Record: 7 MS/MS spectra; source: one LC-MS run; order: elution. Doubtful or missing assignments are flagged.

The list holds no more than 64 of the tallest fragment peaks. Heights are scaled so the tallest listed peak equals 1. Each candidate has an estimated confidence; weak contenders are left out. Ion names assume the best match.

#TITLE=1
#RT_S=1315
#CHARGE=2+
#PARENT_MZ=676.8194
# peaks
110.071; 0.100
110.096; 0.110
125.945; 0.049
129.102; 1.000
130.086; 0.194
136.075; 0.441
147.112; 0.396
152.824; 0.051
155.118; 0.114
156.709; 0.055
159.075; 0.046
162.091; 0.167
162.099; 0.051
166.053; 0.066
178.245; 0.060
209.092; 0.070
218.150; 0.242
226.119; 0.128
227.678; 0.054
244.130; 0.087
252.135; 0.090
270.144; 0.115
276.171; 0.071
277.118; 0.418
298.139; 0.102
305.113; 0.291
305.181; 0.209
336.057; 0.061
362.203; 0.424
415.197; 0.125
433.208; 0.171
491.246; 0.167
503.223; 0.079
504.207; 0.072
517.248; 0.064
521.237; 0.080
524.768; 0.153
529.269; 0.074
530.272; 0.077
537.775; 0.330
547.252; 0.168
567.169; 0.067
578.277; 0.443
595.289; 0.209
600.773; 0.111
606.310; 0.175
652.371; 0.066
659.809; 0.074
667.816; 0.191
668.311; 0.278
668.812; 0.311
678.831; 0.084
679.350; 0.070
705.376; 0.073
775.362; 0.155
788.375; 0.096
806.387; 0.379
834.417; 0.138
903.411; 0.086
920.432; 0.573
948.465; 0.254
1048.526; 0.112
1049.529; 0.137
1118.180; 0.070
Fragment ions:
- y1 +K, 147.112
- y2 +A, 218.150
- y3 +S, 305.181
- y4 +G, 362.203
- y5 +E, 491.246
- y6 +S, 578.277
- y8 +EV, 806.387
- y9 +N, 920.432
- y10 +K, 1048.526
- y10++, 524.768
- b2 +(+26)-YD, 305.113
- b3 +K, 433.208
- b4 +N, 547.252
- b6 +EV, 775.362
- y1-H2O, 129.102
- y1-NH3, 130.086
- y8-H2O, 788.375
- y9-NH3, 903.411
- b3-H2O, 415.197
- a1, 162.091
- a2, 277.118
- precursor-H2O++, 667.816
- precursor-NH3++, 668.311
- int(SA), 159.075
- int(DK), 244.130
- immonium Y, 136.075
- precursor-NH3++ 13C, 668.812
- y10 13C, 1049.529
Call: (+26)-YDKNEVSEGSAK (0.80)

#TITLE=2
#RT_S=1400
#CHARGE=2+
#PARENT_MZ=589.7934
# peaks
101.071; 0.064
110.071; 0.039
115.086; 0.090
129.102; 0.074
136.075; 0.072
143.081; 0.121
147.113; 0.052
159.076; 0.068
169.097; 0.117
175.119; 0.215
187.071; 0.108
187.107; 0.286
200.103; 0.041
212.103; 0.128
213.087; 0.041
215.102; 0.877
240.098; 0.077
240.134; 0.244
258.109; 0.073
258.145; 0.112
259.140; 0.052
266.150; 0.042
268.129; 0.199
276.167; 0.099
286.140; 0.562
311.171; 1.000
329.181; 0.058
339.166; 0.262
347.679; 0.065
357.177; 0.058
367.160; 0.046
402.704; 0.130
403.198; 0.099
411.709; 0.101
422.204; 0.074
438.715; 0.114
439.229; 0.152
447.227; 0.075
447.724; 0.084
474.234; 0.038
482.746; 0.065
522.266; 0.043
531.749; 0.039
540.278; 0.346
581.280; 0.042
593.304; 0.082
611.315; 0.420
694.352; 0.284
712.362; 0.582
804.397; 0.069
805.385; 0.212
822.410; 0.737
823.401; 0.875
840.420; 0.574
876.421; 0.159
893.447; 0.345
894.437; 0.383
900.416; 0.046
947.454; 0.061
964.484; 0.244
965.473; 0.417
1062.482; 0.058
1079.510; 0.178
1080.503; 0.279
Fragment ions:
- y1 +R, 175.119
- y2 +T, 276.167
- y3 +Y, 439.229
- y4 +T, 540.278
- y5 +A, 611.315
- y6 +T(-h2o), 694.352
- y6++, 347.679
- y7 +Q, 822.410
- y7++, 411.709
- y8 +A, 893.447
- y8++, 447.227
- y9 +A, 964.484
- y9++, 482.746
- y10 +D, 1079.510
- b2 +VD, 215.102
- b3 +A, 286.140
- b4 +A, 357.177
- y2-NH3, 259.140
- y3-NH3, 422.204
- y4-H2O, 522.266
- y5-H2O, 593.304
- y7-H2O, 804.397
- y7-NH3, 805.385
- y7-H2O++, 402.704
- y7-NH3++, 403.198
- y8-NH3, 876.421
- y8-NH3++, 438.715
- y9-NH3, 947.454
- y9-NH3++, 474.234
- y10-NH3, 1062.482
- y10-NH3++, 531.749
- b3-H2O, 268.129
- b4-H2O, 339.166
- a2, 187.107
- a3, 258.145
- a4, 329.181
- precursor-NH3++, 581.280
- int(AA-CO), 115.086
- int(AA), 143.081
- int(DA-CO), 159.076
- int(DA), 187.071
- int(AQ), 200.103
- int(QT(-h2o)), 212.103
- int(DAA), 258.109
- immonium Q, 101.071
- immonium Y, 136.075
- y8++ 13C, 447.724
Call: VDAAQT(-h2o)ATYTR (0.80)

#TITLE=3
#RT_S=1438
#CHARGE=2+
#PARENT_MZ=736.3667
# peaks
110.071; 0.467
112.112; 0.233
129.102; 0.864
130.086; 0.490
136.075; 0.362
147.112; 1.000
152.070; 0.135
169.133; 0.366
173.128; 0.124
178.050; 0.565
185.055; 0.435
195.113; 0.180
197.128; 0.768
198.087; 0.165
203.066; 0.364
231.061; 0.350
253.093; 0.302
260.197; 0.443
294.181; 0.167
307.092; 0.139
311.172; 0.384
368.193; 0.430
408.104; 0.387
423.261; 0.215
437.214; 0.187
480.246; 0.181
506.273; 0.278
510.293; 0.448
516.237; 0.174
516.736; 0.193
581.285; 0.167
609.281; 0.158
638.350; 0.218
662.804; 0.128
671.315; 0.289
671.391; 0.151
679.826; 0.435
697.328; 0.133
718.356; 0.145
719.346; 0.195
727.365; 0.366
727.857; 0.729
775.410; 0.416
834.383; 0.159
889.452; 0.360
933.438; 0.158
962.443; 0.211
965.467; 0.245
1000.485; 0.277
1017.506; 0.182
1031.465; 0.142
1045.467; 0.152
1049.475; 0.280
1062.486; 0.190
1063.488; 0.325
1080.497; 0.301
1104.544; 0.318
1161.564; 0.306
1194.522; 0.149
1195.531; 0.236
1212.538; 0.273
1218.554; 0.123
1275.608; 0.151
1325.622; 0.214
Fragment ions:
- y1 +K, 147.112
- y2 +L, 260.197
- y3 +Y, 423.261
- y4 +S, 510.293
- y5 +Q, 638.350
- y6 +H, 775.410
- y7 +N, 889.452
- y8 +Q, 1017.506
- y9 +S, 1104.544
- y10 +G, 1161.564
- y10++, 581.285
- y11 +N, 1275.608
- b2 +(+26)-LG, 197.128
- b3 +N, 311.172
- b4 +G, 368.193
- b7 +SQN, 697.328
- b8 +H, 834.383
- b9 +Q, 962.443
- b10 +S, 1049.475
- b11 +Y, 1212.538
- b12 +L, 1325.622
- y1-H2O, 129.102
- y1-NH3, 130.086
- y8-NH3, 1000.485
- b5-H2O, 437.214
- b10-H2O, 1031.465
- b10-H2O++, 516.237
- b11-H2O, 1194.522
- a1, 112.112
- a2, 169.133
- precursor-H2O++, 727.365
- precursor-NH3++, 727.857
- immonium H, 110.071
- immonium Y, 136.075
- b10-H2O++ 13C, 516.736
Call: (+26)-LGNGSQNHQSYLK (0.40)

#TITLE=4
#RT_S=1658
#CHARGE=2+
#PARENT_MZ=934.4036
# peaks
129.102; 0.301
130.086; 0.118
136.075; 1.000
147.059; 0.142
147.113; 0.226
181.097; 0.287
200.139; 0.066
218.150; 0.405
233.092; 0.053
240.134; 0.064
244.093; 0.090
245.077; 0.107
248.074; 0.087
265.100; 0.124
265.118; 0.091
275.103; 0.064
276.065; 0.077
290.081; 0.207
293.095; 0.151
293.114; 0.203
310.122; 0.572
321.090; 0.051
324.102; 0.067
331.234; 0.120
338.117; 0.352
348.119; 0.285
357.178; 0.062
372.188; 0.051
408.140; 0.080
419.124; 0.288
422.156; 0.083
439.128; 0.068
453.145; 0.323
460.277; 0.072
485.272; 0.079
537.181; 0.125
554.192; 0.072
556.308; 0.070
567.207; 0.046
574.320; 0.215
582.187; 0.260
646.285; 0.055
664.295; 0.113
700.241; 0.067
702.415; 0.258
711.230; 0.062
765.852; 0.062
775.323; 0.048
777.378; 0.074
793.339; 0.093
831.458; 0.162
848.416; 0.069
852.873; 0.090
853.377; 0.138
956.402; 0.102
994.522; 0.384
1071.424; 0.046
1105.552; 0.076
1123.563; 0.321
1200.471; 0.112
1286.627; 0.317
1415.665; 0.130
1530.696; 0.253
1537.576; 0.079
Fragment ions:
- y1 +K, 147.113
- y2 +A, 218.150
- y3 +I, 331.234
- y4 +E, 460.277
- y5 +N, 574.320
- y6 +K, 702.415
- y7 +E, 831.458
- y8 +Y, 994.522
- y9 +E, 1123.563
- y10 +Y, 1286.627
- y11 +E, 1415.665
- y12 +D, 1530.696
- y12++, 765.852
- y13++ +C(pam), 852.873
- b2 +YC(pam), 338.117
- b3 +D, 453.145
- b4 +E, 582.187
- b11, 1537.576
- y1-H2O, 129.102
- y1-NH3, 130.086
- y2-H2O, 200.139
- y5-H2O, 556.308
- y9-H2O, 1105.552
- a2, 310.122
- a4, 554.192
- int(NE), 244.093
- int(DE), 245.077
- int(EY-CO), 265.118
- int(EY-H2O), 275.103
- int(C(pam)D), 290.081
- int(EY), 293.114
- int(NEI), 357.178
- int(EKN), 372.188
- int(DEY), 408.140
- int(C(pam)DE), 419.124
- int(EYE), 422.156
- int(KNEI), 485.272
- int(DEYE), 537.181
- immonium Y, 136.075
- y13++ 13C, 853.377
Call: YC(pam)DEYEYEKNEIAK (0.90)
Modifications: propionamide on C2 | Bond coverage: 13 of 13 | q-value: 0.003

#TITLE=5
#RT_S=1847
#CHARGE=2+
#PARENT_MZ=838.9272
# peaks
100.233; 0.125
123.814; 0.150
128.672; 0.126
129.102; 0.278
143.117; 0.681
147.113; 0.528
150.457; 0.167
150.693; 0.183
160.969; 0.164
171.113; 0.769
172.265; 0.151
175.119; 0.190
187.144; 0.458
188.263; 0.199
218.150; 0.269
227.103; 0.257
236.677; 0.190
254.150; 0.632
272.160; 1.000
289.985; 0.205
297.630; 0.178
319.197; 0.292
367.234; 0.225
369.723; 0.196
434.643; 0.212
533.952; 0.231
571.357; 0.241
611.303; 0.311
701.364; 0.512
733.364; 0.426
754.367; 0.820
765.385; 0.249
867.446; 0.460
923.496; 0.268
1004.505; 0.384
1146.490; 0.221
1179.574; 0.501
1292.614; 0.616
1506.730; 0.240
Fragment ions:
- y1 +K, 147.113
- y2 +A, 218.150
- y3 +T, 319.197
- y5 +YE, 611.303
- y6 +E(me), 754.367
- y7 +I, 867.446
- y8 +H, 1004.505
- y11 +NSS, 1292.614
- y13 +TI, 1506.730
- b2 +GI, 171.113
- b3 +T, 272.160
- b9, 923.496
- y1-H2O, 129.102
- b3-H2O, 254.150
- b4-H2O, 367.234
- a2, 143.117
Call: GITINSSHIE(me)YETAK (0.90)
Modifications: methylation on E10 | Bond coverage: 10 of 14 | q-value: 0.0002

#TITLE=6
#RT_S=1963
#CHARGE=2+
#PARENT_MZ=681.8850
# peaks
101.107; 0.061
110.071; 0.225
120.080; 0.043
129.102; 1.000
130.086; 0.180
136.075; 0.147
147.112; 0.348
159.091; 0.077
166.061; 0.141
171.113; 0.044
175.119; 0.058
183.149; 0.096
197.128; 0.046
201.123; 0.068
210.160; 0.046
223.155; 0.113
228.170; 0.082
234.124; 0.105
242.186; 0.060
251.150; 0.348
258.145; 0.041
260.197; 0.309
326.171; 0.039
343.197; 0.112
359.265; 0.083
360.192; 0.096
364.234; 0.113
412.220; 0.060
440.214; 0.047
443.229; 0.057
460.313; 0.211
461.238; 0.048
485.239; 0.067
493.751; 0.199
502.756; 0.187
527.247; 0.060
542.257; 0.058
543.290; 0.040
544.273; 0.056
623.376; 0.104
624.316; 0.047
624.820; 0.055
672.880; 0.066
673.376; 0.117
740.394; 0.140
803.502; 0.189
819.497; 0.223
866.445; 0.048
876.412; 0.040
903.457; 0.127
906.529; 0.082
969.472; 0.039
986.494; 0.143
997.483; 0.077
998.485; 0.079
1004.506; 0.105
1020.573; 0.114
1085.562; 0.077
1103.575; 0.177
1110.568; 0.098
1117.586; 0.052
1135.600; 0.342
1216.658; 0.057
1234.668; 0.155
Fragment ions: no ion series assigned
Call: unidentified

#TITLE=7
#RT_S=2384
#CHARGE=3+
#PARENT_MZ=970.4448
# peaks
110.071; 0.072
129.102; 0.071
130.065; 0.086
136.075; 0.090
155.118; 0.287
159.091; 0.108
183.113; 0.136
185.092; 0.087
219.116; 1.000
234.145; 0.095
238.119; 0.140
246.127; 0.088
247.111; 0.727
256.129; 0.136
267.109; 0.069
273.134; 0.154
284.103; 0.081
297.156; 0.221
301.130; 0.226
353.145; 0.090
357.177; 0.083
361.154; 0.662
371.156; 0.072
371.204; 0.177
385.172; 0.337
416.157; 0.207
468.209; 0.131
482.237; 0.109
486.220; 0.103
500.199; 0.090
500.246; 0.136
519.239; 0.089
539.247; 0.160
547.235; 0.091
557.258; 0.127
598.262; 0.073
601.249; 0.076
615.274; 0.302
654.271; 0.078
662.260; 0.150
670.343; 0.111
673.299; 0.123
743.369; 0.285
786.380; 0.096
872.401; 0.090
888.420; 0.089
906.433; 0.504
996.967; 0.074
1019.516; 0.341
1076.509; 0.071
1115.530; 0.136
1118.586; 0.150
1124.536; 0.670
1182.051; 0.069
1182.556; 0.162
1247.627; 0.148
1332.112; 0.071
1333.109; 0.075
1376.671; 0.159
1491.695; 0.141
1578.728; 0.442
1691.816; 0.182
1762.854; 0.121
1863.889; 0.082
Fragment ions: no ion series assigned
Call: not identified

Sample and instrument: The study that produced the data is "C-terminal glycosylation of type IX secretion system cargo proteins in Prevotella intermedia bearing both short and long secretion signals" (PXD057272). The sample originates from Prevotella intermedia ATCC 25611 = DSM 20706. Experimental condition: strain: ATCC 25611; medium: brain-heart infusion and tryptic soy broth with hemin, vitamin K and cysteine; time: 24 h growth. Proteolysis: trypsin. For these measurements the instrument was Orbitrap Fusion Lumos.